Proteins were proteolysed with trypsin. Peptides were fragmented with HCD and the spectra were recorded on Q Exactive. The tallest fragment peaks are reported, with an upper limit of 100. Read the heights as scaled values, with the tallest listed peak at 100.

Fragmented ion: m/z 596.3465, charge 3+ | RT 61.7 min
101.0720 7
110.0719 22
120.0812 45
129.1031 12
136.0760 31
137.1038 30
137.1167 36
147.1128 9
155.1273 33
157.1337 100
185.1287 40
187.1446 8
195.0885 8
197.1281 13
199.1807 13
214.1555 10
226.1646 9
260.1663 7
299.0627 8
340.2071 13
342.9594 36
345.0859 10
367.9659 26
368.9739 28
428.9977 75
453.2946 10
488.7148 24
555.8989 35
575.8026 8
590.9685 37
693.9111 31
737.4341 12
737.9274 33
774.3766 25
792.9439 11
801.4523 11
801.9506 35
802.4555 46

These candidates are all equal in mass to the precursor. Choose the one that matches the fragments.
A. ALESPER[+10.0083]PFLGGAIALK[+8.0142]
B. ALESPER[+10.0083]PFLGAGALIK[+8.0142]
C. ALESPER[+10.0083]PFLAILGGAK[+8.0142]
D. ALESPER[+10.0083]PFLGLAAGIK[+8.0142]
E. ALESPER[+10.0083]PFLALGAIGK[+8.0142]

Option: C; peptide: ALESPER[+10.0083]PFLAILGGAK[+8.0142].

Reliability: 0.99
Assigned peaks: {"Imm-F": 120.0812, "y1-H2O": 137.1167, "y1": 155.1273, "a2": 157.1337, "b2": 185.1287, "y2": 226.1646, "y4": 340.2071, "y5": 453.2946, "b10++": 575.8026, "y13++": 693.9111, "y14++": 737.4341, "y15-H2O++": 792.9439, "y15++": 801.9506, "y15++ isotope": 802.4555}